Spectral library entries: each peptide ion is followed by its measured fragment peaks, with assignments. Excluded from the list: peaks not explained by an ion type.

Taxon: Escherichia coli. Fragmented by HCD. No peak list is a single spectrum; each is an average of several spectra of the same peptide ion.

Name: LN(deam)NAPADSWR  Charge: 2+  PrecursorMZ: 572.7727
86.097 100 immonium L/I
87.056 7 immonium N
158.092 7 y1-NH3
175.119 26 y1
186.088 3 int(NA)
201.123 10 a2
202.083 4 int(N(deam)N-CO)
229.117 12 b2
230.077 21 int(N(deam)N)
301.114 16 int(N(deam)NA)
325.152 6 b3-H2O
343.162 13 b3
366.177 15 y6++
386.204 6 a4
397.172 4 b4-NH3
414.199 5 b4
448.230 17 y3
563.257 6 y4
634.293 10 y5
731.346 85 y6
802.384 20 y7
916.427 10 y8
1014.427 6 y9-NH3
1031.455 14 y9
Assignment confidence: high